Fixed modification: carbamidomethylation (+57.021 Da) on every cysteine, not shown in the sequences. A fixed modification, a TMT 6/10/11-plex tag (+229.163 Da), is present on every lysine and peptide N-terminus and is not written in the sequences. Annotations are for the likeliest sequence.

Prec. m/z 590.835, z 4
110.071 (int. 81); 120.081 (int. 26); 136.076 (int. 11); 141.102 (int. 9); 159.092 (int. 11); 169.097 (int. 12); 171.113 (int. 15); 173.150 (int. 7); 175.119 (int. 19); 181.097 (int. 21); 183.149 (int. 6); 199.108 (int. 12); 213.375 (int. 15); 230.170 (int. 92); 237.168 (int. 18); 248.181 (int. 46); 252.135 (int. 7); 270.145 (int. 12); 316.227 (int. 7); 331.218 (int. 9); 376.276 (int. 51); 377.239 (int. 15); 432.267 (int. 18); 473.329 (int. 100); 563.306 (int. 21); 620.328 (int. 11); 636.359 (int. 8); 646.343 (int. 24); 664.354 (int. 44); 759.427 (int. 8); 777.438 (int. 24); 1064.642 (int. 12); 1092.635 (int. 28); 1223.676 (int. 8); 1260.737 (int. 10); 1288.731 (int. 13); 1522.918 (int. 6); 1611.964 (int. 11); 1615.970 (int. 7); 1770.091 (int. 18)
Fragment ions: 230.170 -> intact tag, 237.168 -> y(2)^2, 252.135 -> internal TPA-H2O, 270.145 -> internal TPA, 331.218 -> b(1), 376.276 -> y(1), 432.267 -> b(2), 473.329 -> y(2), 563.306 -> b(3), 636.359 -> y(11)-NH3^2, 646.343 -> b(4)-H2O, 664.354 -> b(4), 759.427 -> b(5)-H2O, 777.438 -> b(5), 1288.731 -> y(11)
Leading candidate: TTMTLPTPATSGTSPTLPK
Match probability: 0.90
Share of listed intensity explained: 51%
Protein match: Mucin-6 (MUC6, Q6W4X9)
Protein positions: 1327-1345
Neutral mass: 2359.311 Da
Residues the ladder does not order: P6-P8, A9-L17

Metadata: Sample from Homo sapiens. Proteins were digested with trypsin. Spectra from Q Exactive HF-X. Peaks come from MaxQuant's processed lists, in which most multiply charged fragments are given as 1+.